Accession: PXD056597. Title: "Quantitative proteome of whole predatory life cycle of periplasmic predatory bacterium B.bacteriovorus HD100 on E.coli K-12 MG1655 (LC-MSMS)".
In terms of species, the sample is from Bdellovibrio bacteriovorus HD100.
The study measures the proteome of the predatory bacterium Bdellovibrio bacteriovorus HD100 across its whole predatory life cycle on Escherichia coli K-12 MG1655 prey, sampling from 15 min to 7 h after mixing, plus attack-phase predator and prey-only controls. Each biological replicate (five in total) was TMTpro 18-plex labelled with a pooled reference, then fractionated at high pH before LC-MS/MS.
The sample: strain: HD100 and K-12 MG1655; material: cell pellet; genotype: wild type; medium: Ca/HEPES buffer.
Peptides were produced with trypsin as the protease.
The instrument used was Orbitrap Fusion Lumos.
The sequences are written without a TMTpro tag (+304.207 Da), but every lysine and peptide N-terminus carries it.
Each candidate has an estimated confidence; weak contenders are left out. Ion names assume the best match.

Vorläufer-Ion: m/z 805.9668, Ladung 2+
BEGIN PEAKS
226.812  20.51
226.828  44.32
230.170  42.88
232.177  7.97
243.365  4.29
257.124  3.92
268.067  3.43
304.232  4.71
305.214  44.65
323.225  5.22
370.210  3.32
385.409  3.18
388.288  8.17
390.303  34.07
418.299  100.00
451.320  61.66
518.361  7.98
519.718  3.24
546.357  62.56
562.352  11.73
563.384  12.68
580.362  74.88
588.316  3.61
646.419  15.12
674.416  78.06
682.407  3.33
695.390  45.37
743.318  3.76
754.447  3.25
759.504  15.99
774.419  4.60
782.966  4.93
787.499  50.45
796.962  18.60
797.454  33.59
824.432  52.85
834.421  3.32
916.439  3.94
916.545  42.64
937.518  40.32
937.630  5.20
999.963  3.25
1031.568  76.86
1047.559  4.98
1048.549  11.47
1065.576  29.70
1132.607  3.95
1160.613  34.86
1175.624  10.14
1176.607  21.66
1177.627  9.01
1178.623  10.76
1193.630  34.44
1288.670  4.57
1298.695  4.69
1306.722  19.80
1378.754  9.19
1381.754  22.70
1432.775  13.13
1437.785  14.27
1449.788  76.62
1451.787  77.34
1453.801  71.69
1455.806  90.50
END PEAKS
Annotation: 257.124 int QQ; 305.214 whole tag; 370.210 int QQI; 390.303 a1; 418.299 b1; 451.320 y1; 518.361 a2; 546.357 b2; 562.352 y2-18; 580.362 y2; 588.316 y7-18^2; 646.419 a3; 674.416 b3; 695.390 y3; 759.504 a4; 787.499 b4; 796.962 parent-18^2; 797.454 parent-17^2; 824.432 y4; 916.545 b5; 937.518 y5; 1031.568 b6; 1047.559 y6-18; 1048.549 y6-17; 1065.576 y6; 1160.613 b7; 1175.624 y7-18; 1176.607 y7-17; 1193.630 y7
Match: LQQIEDEK
Match probability: 99%
Modifications: only the fixed ones | Chemical formula: C58[13C]14H121N13[15N]4O23 | Theoretical neutral mass: 1609.9172 Da | Mass error: +1.1 ppm | Matched intensity: 62% | Organism: Bdellovibrio bacteriovorus | Precursor neutral mass: 1609.919 Da | Order not shown by the fragments: none